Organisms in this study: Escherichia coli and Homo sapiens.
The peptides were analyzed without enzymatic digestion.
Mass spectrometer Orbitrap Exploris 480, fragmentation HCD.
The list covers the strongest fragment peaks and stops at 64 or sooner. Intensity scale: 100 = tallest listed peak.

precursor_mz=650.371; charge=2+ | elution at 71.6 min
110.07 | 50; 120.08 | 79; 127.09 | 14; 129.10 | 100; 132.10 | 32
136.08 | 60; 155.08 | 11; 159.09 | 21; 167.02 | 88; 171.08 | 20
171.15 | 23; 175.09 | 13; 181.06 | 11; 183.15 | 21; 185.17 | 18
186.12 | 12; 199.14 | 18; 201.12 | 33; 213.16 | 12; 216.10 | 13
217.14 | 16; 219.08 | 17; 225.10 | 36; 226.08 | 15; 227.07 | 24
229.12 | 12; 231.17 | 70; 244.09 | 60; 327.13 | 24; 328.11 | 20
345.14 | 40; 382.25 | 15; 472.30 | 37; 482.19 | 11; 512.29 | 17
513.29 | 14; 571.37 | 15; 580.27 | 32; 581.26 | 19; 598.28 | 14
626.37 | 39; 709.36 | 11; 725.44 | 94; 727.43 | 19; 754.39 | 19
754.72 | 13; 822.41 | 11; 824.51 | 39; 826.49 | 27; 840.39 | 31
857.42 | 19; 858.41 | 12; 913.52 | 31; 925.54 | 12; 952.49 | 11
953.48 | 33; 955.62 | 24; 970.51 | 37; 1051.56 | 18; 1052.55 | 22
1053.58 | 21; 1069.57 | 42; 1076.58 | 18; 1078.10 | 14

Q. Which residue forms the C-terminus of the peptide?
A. L/I = leucine or isoleucine.

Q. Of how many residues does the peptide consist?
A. It has 12 residues.

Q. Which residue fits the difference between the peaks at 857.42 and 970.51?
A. The gap equals 113.09 and corresponds to leucine or isoleucine (L/I), which has a residue mass of 113.08.

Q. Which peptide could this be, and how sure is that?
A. QDTPGVKMIVVL
Estimated confidence: 0.99

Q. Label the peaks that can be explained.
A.
132.10	y1
213.16	y2-H2O
216.10	a2
226.08	b2-H2O
227.07	b2-NH3
231.17	y2
244.09	b2
327.13	b3-H2O
328.11	b3-NH3
345.14	b3
472.30	int. VKMI
482.19	b5-NH3
513.29	int. PGVKM
580.27	b6-H2O
581.26	b6-NH3
626.37	int. PGVKMI
840.39	b8-NH3
857.42	b8
952.49	b9-H2O
953.48	b9-NH3
970.51	b9
1051.56	b10-H2O
1052.55	b10-NH3
1069.57	b10

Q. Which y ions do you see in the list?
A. y1 and y2.

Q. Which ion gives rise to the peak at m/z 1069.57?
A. At m/z 1069.57 the ion is b10, which denotes the first 10 residues (QDTPGVKMIV), charge 1+.

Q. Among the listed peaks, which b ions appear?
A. b2, b3, b8, b9 and b10.